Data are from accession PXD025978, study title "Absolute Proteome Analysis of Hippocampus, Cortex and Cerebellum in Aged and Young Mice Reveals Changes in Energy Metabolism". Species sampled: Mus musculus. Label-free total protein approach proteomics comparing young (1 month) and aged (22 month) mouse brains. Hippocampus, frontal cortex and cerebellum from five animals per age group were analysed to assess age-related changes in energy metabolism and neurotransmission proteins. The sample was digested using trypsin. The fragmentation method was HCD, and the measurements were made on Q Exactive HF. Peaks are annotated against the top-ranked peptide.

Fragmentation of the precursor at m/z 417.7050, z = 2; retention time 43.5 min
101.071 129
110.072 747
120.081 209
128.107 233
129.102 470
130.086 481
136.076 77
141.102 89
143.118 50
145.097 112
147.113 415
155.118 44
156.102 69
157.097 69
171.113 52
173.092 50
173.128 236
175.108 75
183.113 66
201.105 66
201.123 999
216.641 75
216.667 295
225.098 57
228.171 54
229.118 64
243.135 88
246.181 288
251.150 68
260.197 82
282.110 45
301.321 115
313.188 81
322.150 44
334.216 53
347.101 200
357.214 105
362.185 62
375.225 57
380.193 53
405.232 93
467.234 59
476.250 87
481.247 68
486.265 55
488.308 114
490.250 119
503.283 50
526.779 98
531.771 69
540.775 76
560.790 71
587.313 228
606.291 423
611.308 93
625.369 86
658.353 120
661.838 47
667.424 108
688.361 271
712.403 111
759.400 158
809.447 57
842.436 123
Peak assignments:
- Q immonium, 101.071
- y1-H2O, 129.102
- y1-NH3, 130.086
- y1, 147.113
- a2, 201.123
- b2, 229.118
- y2, 260.197
- int CDQ, 347.101
- y4, 503.283
- y5, 606.291
Proposed peptides:
  DICDQIK (highly likely)
Chemical formula: C34H59N9O13S | Calculated monoisotopic mass: 833.3953 Da | Precursor mass error: +0.2 ppm | Share of listed intensity explained: 35% | Bonds covered: 4 of 6 | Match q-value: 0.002 | Residues whose order the peaks leave open: D1-I2, D4-Q5